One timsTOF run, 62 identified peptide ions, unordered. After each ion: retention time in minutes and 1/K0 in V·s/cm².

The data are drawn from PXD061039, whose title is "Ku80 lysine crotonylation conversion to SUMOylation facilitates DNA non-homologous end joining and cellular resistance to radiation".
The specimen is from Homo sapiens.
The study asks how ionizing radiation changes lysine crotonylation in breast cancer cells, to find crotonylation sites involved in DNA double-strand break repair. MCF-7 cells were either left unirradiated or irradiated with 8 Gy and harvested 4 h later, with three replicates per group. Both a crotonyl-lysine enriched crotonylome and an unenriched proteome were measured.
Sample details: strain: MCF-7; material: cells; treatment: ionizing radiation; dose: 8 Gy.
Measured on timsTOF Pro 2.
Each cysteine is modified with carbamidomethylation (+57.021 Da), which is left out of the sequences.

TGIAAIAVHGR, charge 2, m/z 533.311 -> 1/K0 0.922, RT 12.4 min
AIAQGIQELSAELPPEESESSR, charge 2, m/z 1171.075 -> 1/K0 1.259, RT 55.5 min
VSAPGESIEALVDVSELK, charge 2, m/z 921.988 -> 1/K0 1.160, RT 71.6 min
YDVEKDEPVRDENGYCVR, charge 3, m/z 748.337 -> 1/K0 0.911, RT 17.2 min
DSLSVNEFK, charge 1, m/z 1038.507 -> 1/K0 1.152, RT 26.1 min
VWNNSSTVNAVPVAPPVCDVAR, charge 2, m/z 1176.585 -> 1/K0 1.259, RT 50.8 min
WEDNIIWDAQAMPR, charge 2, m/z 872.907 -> 1/K0 1.086, RT 61.8 min
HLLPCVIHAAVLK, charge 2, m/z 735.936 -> 1/K0 1.065, RT 34.9 min
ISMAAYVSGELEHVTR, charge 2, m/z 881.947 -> 1/K0 1.188, RT 54.8 min
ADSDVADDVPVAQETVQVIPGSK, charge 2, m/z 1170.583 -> 1/K0 1.254, RT 53.5 min
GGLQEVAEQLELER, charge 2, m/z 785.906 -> 1/K0 1.038, RT 56.2 min
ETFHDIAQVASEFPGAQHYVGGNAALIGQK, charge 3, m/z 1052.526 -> 1/K0 1.077, RT 63.5 min
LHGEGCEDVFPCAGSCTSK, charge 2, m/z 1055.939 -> 1/K0 1.185, RT 18.3 min
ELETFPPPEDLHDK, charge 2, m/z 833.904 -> 1/K0 1.084, RT 29.9 min
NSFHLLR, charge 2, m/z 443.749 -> 1/K0 0.818, RT 14.0 min
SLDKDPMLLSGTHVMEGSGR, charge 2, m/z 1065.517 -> 1/K0 1.216, RT 33.1 min
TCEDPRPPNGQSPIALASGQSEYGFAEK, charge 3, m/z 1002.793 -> 1/K0 1.048, RT 45.0 min
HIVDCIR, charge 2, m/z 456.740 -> 1/K0 0.819, RT 7.3 min
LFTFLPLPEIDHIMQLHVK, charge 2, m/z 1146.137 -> 1/K0 1.309, RT 82.6 min
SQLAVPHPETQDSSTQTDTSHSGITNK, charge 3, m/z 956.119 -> 1/K0 0.992, RT 16.4 min
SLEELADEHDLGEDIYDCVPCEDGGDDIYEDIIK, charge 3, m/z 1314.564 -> 1/K0 1.131, RT 77.3 min
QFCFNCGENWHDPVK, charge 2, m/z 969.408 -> 1/K0 1.145, RT 36.3 min
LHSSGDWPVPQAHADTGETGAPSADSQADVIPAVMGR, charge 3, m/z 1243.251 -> 1/K0 1.116, RT 50.6 min
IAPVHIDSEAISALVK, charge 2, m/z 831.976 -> 1/K0 1.121, RT 54.9 min
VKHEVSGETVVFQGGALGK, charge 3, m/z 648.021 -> 1/K0 0.869, RT 21.0 min
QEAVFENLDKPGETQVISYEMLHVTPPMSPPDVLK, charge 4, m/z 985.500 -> 1/K0 1.134, RT 77.6 min
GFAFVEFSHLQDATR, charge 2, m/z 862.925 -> 1/K0 1.150, RT 54.4 min
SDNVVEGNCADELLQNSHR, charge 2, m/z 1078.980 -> 1/K0 1.200, RT 28.6 min
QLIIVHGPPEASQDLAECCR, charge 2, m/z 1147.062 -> 1/K0 1.251, RT 37.2 min
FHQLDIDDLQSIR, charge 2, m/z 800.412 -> 1/K0 1.078, RT 46.0 min
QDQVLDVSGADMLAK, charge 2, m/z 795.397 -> 1/K0 1.067, RT 46.4 min
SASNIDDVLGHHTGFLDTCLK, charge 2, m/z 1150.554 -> 1/K0 1.267, RT 50.1 min
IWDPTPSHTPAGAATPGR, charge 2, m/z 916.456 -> 1/K0 1.115, RT 21.4 min
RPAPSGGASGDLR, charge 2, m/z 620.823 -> 1/K0 0.908, RT 2.3 min
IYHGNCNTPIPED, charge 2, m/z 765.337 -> 1/K0 1.009, RT 17.3 min
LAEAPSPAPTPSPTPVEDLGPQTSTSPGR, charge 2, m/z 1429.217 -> 1/K0 1.355, RT 43.1 min
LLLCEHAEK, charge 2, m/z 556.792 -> 1/K0 0.927, RT 8.8 min
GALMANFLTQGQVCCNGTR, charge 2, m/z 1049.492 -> 1/K0 1.197, RT 51.0 min
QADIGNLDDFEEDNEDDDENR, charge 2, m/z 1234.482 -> 1/K0 1.244, RT 41.9 min
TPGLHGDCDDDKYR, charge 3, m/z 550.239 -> 1/K0 0.820, RT 6.0 min
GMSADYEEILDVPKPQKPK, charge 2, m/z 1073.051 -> 1/K0 1.307, RT 38.7 min
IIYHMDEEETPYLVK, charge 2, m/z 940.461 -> 1/K0 1.219, RT 39.3 min
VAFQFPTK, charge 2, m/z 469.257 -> 1/K0 0.796, RT 32.4 min
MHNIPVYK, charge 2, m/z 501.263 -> 1/K0 0.855, RT 8.6 min
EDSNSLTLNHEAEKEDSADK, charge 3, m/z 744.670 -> 1/K0 0.928, RT 8.0 min
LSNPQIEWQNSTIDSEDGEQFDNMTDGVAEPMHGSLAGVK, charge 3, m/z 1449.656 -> 1/K0 1.166, RT 65.0 min
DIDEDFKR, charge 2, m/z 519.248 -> 1/K0 0.846, RT 10.4 min
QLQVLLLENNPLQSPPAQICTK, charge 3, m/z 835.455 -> 1/K0 0.975, RT 73.2 min
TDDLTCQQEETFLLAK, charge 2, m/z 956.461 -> 1/K0 1.175, RT 48.8 min
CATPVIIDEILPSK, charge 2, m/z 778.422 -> 1/K0 1.044, RT 64.1 min
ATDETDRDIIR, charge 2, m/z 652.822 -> 1/K0 0.957, RT 7.9 min
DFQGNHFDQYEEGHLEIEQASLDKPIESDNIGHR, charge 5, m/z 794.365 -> 1/K0 0.997, RT 44.9 min
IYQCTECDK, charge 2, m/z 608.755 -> 1/K0 0.916, RT 4.5 min
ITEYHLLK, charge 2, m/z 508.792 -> 1/K0 0.883, RT 15.4 min
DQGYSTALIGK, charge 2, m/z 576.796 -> 1/K0 0.913, RT 24.2 min
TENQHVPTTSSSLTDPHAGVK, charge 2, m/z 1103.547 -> 1/K0 1.214, RT 11.1 min
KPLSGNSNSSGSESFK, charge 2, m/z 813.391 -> 1/K0 1.042, RT 5.3 min
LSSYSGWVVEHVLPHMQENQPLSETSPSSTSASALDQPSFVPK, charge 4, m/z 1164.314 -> 1/K0 1.110, RT 71.5 min
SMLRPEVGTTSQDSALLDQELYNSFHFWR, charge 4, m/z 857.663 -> 1/K0 1.020, RT 77.6 min
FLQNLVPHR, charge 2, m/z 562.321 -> 1/K0 0.911, RT 27.6 min
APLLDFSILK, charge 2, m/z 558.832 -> 1/K0 0.896, RT 70.8 min
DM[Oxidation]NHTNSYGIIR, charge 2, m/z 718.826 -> 1/K0 0.996, RT 12.4 min